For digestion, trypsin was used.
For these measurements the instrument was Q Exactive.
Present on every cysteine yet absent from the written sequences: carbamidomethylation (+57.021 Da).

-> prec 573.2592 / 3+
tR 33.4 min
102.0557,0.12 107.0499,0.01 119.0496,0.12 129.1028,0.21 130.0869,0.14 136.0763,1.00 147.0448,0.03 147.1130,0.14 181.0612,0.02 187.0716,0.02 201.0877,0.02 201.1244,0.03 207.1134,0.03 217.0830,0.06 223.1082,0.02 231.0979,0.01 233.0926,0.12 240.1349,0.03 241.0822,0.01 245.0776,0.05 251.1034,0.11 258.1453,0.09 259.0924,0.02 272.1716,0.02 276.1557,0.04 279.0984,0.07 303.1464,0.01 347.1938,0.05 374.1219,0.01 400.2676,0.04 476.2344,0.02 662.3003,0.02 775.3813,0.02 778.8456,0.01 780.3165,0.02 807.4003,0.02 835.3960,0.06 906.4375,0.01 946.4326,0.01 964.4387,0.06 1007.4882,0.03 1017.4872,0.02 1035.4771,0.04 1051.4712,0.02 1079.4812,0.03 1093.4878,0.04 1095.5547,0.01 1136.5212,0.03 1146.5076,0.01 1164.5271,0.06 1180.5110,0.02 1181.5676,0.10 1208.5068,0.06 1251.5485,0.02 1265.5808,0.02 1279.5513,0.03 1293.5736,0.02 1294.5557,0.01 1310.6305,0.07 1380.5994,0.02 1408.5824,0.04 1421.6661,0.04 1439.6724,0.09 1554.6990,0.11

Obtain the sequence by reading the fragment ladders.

The precursor at m/z 573.2592, charge 3+, has a neutral mass of 1716.756 Da.

y series, C-terminal end first, starting from the mass of water plus a proton (19.018):
y1 147.1130: +128.0952 = K
y2 276.1557: +129.0427 = E
y3 347.1938: +71.0381 = A
y4 476.2344: +129.0406 = E
y 662.3003: +186.0659 = a mass that would fit W, or A + D, or E + G
y 775.3813: +113.0810 = L/I
y 1181.5676: +406.1863 = an unread stretch
y 1439.6724: +258.1048 = possibly E + E
y 1554.6990: +115.0266 = D
Remaining mass between the last y ion and MH+: 163.06 = Y

Combined: YD<gap 258.1048><gap 406.1863>L<gap 186.0659>EAEK. These steps give only the mass of each gap. Any L could be I.

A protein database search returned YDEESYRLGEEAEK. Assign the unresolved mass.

- EE: calculated 258.085, observed 258.1048
- SYR: calculated 406.196, observed 406.1863
- GE: calculated 186.064, observed 186.0659
The whole peptide comes to 1716.748 Da, against 1716.756 measured.

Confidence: 99%
Interpreted peaks: imm(E) at 102.0557; y1-H2O at 129.1028; y1-NH3 at 130.0869; imm(Y) at 136.0763; y1 at 147.1130; internal GE at 187.0716; internal EA at 201.0877; internal ES at 217.0830; internal EE-CO at 231.0979; internal EE-H2O at 241.0822; internal DE at 245.0776; a2 at 251.1034; y2-H2O at 258.1453; internal EE at 259.0924; y2 at 276.1557; b2 at 279.0984; y5++ at 303.1464; y3 at 347.1938; internal DEE at 374.1219; y4 at 476.2344; y6 at 662.3003; y7 at 775.3813; y10 at 1181.5676; y11 at 1310.6305; y12-H2O at 1421.6661; y12 at 1439.6724; y13 at 1554.6990